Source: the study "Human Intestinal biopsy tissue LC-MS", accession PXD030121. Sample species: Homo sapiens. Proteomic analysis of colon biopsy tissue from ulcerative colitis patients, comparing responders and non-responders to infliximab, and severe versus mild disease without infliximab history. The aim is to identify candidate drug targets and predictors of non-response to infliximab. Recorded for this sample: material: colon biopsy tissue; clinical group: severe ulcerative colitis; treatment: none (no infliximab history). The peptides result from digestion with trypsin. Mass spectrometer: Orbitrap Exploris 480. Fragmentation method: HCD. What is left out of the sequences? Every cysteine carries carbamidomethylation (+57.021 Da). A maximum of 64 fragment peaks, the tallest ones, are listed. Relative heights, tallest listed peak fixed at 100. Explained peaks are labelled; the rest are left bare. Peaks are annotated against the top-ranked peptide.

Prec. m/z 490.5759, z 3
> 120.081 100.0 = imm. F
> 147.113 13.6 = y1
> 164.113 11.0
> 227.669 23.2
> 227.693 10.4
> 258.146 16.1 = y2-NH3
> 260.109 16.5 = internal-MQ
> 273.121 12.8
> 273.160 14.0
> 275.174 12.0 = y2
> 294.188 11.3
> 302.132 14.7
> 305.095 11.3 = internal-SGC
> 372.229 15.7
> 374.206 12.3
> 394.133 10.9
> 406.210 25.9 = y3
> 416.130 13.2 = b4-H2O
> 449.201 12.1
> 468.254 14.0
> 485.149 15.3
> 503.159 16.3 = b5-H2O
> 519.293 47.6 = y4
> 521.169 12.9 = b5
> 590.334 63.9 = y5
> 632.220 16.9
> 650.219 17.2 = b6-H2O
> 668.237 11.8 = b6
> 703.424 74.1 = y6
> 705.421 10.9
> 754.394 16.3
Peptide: ESGCSFVLALMQK
Chance of being right: 99%
Modifications: only the fixed ones; Elemental formula: C63H104N16O20S2; Precursor mass error: +0.3 ppm; Explained intensity: 67%; Bonds covered: 8 of 12; Species: Homo sapiens; Observed mass: 1468.706 Da; Order not fixed by the main ion series: E1-S5